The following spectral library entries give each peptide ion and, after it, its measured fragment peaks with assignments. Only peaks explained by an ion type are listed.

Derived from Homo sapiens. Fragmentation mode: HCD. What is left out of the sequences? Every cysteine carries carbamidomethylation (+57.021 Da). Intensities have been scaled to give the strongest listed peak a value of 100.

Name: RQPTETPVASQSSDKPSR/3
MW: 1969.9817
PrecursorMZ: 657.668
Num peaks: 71
157.108 7 y1-18
169.133 13 internal PV-28
175.119 9 y1
197.128 9 internal PV
216.097 7 internal SQ
231.097 4 internal TE
235.639 6 y4-17^2
244.153 23 y4^2
268.165 11 internal PVA
285.167 10 b2
297.653 4 b5-18^2
345.182 5 y6^2
348.178 12 b6-18^2
357.182 15 b6^2
359.203 39 y3
369.212 2 internal TPVA
388.698 15 y7^2
396.703 30 b7-18^2
405.709 31 b7^2
443.723 5 y8-18^2
444.216 10 y8-17^2
452.729 6 y8^2
455.242 18 b8^2
481.753 5 b9-18^2
483.266 5 b4
487.238 3 y9-18^2
487.298 46 y4
490.760 19 b9^2
496.243 32 y9^2
522.757 6 y10-18^2
523.248 2 y10-17^2
525.273 6 b10-18^2
531.762 23 y10^2
534.277 11 b10^2
602.327 16 y5
612.310 34 b5
620.818 4 y12-18^2
629.819 14 y12^2
630.325 15 y12^2 isotope
641.822 4 b12^2
642.325 4 b12^2 isotope
651.664 65 precursor-18^3
651.998 94 precursor-17^3
680.345 5 y13^2
685.357 8 a6
689.357 32 y6
695.346 27 b6-18
713.356 100 b6
776.388 69 y7
843.922 4 y16^2
881.484 9 a8
886.435 5 y8-18
887.421 9 y8-17
892.453 2 b8-17
898.942 5 b17^2
904.449 24 y8
909.476 48 b8
952.523 5 a9
973.467 2 y9-18
974.455 7 y9-17
980.514 36 b9
991.480 56 y9
1044.506 5 y10-18
1045.491 8 y10-17
1049.542 6 b10-18
1062.518 50 y10
1067.548 16 b10
1161.586 8 y11
1195.606 8 b11
1258.641 8 y12
1484.704 13 b14
Estimated probability: 99%

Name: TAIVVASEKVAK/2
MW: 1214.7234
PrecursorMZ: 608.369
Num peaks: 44
129.102 47 y1-18
130.086 10 y1-17
143.118 4 internal VA-28
145.097 37 a2
147.113 24 y1
155.081 7 b2-18
157.134 4 internal AI-28
171.113 7 internal VA
171.149 7 internal VV-28
173.092 95 b2
185.128 7 internal AI
185.165 34 internal IV-28
199.144 16 internal VV
213.160 28 internal IV
217.082 4 internal SE
218.150 12 y2
240.134 15 internal EK-18
258.145 15 internal EK
270.181 6 internal VVA
284.197 4 internal AIV
286.176 100 b3
312.229 5 internal IVV
317.219 9 y3
339.203 5 internal EKV-18
345.177 7 internal SEK
357.213 8 internal EKV
357.249 12 a4
385.244 29 b4
387.187 11 internal VASE
416.215 11 internal ASEK
416.250 10 y8^2
427.303 4 y4-18
444.244 10 internal SEKV
445.312 16 y4
465.783 10 y9^2
522.326 5 y10^2
574.357 7 y5
643.382 4 y6-18
661.387 27 y6
732.425 74 y7
831.493 100 y8
930.562 61 y9
998.590 4 b10
1043.645 10 y10
Estimated probability: 99%

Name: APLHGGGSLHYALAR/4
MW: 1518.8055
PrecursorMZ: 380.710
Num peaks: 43
110.071 86 immonium H
136.076 31 immonium Y
141.102 8 a2
157.134 7 internal AL-28
158.093 5 y1-17
169.097 3 b2
175.119 26 y1
183.149 20 internal PL-28
185.129 5 internal AL
195.088 10 internal HG
207.113 4 internal YA-28
211.145 3 internal PL
223.155 9 internal LH-28
229.130 9 y2-17
235.108 5 internal YA
246.156 9 y2
251.150 20 internal LH
259.104 3 internal GGGS
273.135 6 internal HY-28
301.130 5 internal HY
309.131 3 internal HGGG
342.214 7 y3-17
348.205 8 internal PLH
359.240 20 y3
362.950 3 y14^4
365.703 28 y6^2
413.251 3 y4-17
413.551 29 y12^3
422.246 3 y7^2
430.277 65 y4
451.245 2 y13^3
451.580 3 y13^3 isotope
494.271 4 y9^2
522.782 8 y10^2
551.294 32 y11^2
576.315 3 y5-17
593.340 100 y5
610.818 3 y12-18^2
619.823 15 y12^2
730.400 26 y6
843.483 3 y7
1044.559 6 y10
1101.578 16 y11
Estimated probability: 99%

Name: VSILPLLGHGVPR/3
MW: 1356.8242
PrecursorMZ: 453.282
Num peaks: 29
110.072 3 immonium H
159.113 21 a2
169.097 2 b2-18
173.128 18 internal SI-28
175.119 3 y1
183.149 27 internal LP-28
187.108 19 b2
199.181 15 internal IL-28
201.124 24 internal SI
211.144 27 internal LP
227.175 3 internal IL
255.146 2 y2-17
272.171 12 y2
282.181 20 b3-18
283.161 3 y5^2
300.192 3 b3
324.228 11 internal ILP
368.215 15 y7^2
381.252 2 internal PLLG
424.759 12 y8^2
428.260 16 y4
473.285 100 y9^2
518.310 3 internal PLLGH
529.827 14 y10^2
565.318 15 y5
622.341 42 y6
735.425 31 y7
848.515 14 y8
945.564 48 y9
Estimated probability: 99%